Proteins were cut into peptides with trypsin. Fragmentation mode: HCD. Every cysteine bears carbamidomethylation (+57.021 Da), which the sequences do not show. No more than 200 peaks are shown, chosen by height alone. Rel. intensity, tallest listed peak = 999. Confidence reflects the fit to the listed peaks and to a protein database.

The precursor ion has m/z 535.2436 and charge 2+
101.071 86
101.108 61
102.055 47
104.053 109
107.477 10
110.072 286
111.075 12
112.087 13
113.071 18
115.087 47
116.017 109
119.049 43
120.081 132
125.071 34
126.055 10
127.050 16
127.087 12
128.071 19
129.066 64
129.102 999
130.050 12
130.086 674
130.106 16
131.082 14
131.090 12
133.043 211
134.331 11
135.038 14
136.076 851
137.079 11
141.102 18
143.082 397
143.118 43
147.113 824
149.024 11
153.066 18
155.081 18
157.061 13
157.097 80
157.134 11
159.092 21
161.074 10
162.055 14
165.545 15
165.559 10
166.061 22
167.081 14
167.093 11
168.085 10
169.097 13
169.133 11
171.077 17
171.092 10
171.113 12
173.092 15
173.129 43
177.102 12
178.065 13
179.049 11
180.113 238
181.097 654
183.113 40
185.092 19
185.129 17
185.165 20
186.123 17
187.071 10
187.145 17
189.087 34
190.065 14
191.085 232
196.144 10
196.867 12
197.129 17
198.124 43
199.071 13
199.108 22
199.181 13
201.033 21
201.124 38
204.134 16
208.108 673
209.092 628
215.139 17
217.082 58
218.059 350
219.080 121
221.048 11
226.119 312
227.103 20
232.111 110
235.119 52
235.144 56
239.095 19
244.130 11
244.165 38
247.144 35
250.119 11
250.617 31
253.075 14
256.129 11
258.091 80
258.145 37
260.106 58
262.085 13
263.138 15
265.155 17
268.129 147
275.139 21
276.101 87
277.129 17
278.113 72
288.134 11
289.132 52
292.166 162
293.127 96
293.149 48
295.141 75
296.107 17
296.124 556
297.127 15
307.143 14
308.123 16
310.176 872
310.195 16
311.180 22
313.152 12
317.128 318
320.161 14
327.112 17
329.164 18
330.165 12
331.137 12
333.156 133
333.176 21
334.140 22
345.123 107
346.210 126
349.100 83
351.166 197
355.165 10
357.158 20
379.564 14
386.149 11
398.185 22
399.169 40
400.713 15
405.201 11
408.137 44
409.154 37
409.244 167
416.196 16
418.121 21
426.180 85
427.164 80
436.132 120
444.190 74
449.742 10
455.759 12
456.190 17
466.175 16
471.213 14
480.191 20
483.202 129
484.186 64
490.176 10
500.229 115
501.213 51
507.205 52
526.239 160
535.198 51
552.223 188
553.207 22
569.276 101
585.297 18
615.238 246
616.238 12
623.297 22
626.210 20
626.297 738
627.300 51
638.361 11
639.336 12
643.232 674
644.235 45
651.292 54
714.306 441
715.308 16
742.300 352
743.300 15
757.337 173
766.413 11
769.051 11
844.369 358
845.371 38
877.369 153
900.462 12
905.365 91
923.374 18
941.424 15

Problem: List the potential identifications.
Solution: QPSMGCVYK
Est. probability: 0.99

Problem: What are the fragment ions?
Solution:
147.113: y1
310.176: y2
409.244: y3
569.276: y4
626.297: y5
757.337: y6
844.369: y7
941.424: y8
471.213: y8^2+
226.119: b2
313.152: b3
444.190: b4
501.213: b5
923.374: b8
129.102: y1-H2O
130.086: y1-NH3
292.166: y2-H2O
293.149: y2-NH3
208.108: b2-H2O
209.092: b2-NH3
295.141: b3-H2O
296.124: b3-NH3
426.180: b4-H2O
427.164: b4-NH3
483.202: b5-H2O
484.186: b5-NH3
643.232: b6-H2O
742.300: b7-H2O
905.365: b8-H2O
101.071: a1
198.124: a2
416.196: a4
526.239: precursor-H2O^2+
157.097: internal-PS-CO
167.081: internal-PS-H2O
185.092: internal-PS
190.065: internal-GC-CO
191.085: internal-SM-CO
218.059: internal-GC
219.080: internal-SM
232.111: internal-CV-CO
235.144: internal-VY-CO
258.091: internal-SMG-H2O
260.106: internal-CV
263.138: internal-VY
276.101: internal-SMG
317.128: internal-GCV
349.100: internal-MGC
436.132: internal-SMGC
480.191: internal-GCVY
101.108: imm. K
104.053: imm. M
133.043: imm. C(cam)
136.076: imm. Y
130.106: y1-H2O iso1
131.090: y1-NH3 iso1
137.079: imm. Y iso1
297.127: b3-NH3 iso1
311.180: y2 iso1
627.300: y5 iso1
644.235: b6-H2O iso1
743.300: b7-H2O iso1
845.371: y7 iso1

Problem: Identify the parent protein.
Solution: Nicotinate phosphoribosyltransferase (Naprt, Q8CC86), residues 388 to 396.

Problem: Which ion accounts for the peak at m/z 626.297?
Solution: m/z 626.297 is assigned as y5, that is, the last 5 residues (GCVYK), charge 1+.

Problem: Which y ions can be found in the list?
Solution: y1, y2, y3, y4, y5, y6, y7 and y8.

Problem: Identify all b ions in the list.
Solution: b2, b3, b4, b5 and b8.